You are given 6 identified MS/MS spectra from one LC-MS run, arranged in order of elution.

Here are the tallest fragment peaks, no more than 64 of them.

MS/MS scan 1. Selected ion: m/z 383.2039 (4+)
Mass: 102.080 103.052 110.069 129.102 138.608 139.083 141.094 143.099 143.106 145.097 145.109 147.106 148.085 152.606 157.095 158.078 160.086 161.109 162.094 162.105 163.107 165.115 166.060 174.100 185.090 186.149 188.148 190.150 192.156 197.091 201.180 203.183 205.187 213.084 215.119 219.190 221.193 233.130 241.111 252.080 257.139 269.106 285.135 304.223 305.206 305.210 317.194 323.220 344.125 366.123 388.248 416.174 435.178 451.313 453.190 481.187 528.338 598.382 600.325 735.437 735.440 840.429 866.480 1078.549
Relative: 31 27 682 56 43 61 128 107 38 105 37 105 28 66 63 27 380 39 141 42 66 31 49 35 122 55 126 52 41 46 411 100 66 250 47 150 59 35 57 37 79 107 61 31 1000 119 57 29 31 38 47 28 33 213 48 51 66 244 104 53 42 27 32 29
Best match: [iTRAQ8plex]-M[Oxidation]PDMHFK[iTRAQ8plex] (confidence 90%); [iTRAQ8plex]-MPDM[Oxidation]HFK[iTRAQ8plex] (confidence 5%)
Ions assigned (best match): 451.313 -> y1 +K[iTRAQ8plex], 598.382 -> y2 +F, 735.440 -> y3 +H, 866.480 -> y4 +M, 1078.549 -> y6 +PD, 600.325 -> b3-64, 110.069 -> immonium H, 305.210 -> cleaved tag

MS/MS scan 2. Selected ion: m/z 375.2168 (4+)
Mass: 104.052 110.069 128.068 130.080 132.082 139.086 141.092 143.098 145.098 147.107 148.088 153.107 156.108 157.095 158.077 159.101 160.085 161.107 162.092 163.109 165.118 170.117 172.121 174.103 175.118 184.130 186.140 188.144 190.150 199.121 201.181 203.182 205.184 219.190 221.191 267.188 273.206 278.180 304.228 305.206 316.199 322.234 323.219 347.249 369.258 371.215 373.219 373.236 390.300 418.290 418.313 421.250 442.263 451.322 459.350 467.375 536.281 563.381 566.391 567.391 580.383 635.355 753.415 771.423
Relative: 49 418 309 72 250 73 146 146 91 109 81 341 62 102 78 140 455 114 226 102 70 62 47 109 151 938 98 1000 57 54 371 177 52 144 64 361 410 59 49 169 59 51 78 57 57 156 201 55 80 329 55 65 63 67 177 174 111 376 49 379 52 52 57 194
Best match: [iTRAQ8plex]-IHTDFEK[iTRAQ8plex] (confidence 90%)
Ions assigned: 451.322 -> y1 +K[iTRAQ8plex], 418.290 -> b1 +[iTRAQ8plex]-I, 278.180 -> b2^2 +H, 771.423 -> b4 +TD, 753.415 -> b4-18, 390.300 -> a1, 110.069 -> immonium H

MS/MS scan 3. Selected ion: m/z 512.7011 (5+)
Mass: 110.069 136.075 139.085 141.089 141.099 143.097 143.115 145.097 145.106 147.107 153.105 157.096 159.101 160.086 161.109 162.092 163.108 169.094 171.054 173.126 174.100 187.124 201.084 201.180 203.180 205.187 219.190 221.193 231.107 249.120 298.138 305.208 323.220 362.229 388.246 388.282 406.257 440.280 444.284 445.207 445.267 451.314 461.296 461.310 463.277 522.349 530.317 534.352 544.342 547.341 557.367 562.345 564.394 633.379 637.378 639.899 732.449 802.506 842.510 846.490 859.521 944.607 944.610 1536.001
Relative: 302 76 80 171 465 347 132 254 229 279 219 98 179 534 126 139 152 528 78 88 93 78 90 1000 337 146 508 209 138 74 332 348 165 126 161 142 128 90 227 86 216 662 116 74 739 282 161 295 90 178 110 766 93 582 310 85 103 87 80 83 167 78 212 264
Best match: [iTRAQ8plex]-TGVAVNK[iTRAQ8plex]PAEFTVDAK[iTRAQ8plex] (confidence 99%)
Ions assigned: 451.314 -> y1 +K[iTRAQ8plex], 522.349 -> y2 +A, 637.378 -> y3 +D, 406.257 -> b1 +[iTRAQ8plex]-T, 463.277 -> b2 +G, 562.345 -> b3 +V, 633.379 -> b4 +A, 732.449 -> b5 +V, 846.490 -> b6 +N, 639.899 -> b7^2 +K[iTRAQ8plex], 445.267 -> b2-18, 534.352 -> a3, 298.138 -> int. PAE, 445.207 -> int. PAEF, 305.208 -> cleaved tag

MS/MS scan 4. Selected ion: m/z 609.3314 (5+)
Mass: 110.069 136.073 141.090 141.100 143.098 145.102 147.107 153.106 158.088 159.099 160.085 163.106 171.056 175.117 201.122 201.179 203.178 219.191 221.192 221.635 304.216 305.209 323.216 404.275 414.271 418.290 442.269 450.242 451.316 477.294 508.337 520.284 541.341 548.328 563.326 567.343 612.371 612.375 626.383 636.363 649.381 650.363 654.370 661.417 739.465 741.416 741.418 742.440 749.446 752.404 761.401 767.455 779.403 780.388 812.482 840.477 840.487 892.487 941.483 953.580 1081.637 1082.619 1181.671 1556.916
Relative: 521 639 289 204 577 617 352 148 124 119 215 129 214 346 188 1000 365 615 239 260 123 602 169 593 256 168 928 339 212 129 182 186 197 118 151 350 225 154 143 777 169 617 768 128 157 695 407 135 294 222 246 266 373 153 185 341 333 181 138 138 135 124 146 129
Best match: [iTRAQ8plex]-HVAEVLEYTK[iTRAQ8plex]DEQLESLFQR (confidence 99%)
Ions assigned: 175.117 -> y1 +R, 450.242 -> y3 +FQ, 563.326 -> y4 +L, 650.363 -> y5 +S, 779.403 -> y6 +E, 892.487 -> y7 +L, 442.269 -> b1 +[iTRAQ8plex]-H, 221.635 -> b1^2, 541.341 -> b2 +V, 612.375 -> b3 +A, 741.418 -> b4 +E, 840.487 -> b5 +V, 953.580 -> b6 +L, 477.294 -> b6^2, 1082.619 -> b7 +E, 761.401 -> y6-18, 414.271 -> a1, 649.381 -> int. TK[iTRAQ8plex]D, 110.069 -> immonium H, 136.073 -> immonium Y, 305.209 -> cleaved tag

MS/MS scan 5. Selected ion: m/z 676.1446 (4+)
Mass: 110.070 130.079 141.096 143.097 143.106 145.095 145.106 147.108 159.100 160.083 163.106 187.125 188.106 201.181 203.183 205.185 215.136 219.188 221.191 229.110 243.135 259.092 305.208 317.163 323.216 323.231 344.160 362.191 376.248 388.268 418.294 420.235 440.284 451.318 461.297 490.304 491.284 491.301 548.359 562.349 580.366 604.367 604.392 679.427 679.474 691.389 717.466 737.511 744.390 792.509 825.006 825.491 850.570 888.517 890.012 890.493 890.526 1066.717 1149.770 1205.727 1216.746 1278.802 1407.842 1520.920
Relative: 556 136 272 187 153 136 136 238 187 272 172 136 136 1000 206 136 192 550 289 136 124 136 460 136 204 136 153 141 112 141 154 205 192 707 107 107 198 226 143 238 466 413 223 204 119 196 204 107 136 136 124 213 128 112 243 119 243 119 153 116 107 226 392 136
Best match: [iTRAQ8plex]-WLIK[iTRAQ8plex]EELEEMLVEK[iTRAQ8plex] (confidence 99%)
Ions assigned: 451.318 -> y1 +K[iTRAQ8plex], 580.366 -> y2 +E, 679.427 -> y3 +V, 792.509 -> y4 +L, 491.284 -> b1 +[iTRAQ8plex]-W, 604.367 -> b2 +L, 717.466 -> b3 +I, 1149.770 -> b4 +K[iTRAQ8plex], 1278.802 -> b5 +E, 1407.842 -> b6 +E, 1520.920 -> b7 +L, 825.491 -> b8^2 +E, 890.012 -> b9^2 +E, 562.349 -> y2-18, 691.389 -> int. K[iTRAQ8plex]EE

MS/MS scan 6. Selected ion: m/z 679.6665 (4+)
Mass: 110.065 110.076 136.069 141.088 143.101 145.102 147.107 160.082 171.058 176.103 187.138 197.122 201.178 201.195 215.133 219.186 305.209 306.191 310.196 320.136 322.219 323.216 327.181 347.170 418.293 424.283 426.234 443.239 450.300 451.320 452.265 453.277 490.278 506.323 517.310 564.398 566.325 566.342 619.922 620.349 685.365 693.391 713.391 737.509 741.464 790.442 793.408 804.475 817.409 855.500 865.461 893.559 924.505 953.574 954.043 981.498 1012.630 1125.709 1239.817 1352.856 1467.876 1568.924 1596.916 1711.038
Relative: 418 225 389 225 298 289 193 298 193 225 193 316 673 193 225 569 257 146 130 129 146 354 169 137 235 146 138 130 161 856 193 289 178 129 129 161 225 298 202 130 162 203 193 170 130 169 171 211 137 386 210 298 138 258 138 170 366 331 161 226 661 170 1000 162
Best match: [iTRAQ8plex]-K[iTRAQ8plex]FQILNDEIITILDK[iTRAQ8plex] (confidence 99%)
Ions assigned: 451.320 -> y1 +K[iTRAQ8plex], 566.342 -> y2 +D, 893.559 -> y5 +TIL, 737.509 -> b1 +[iTRAQ8plex]-K[iTRAQ8plex], 1012.630 -> b3 +FQ, 1125.709 -> b4 +I, 1352.856 -> b6 +LN, 1467.876 -> b7 +D, 1596.916 -> b8 +E, 855.500 -> b9^2 +I, 790.442 -> b8-17^2, 953.574 -> b11-18^2, 954.043 -> b11-17^2, 1568.924 -> a8, 305.209 -> cleaved tag

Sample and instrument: Sample organism: Mus musculus. Peptides were generated by digestion with trypsin. The peptides were measured on TripleTOF 5600.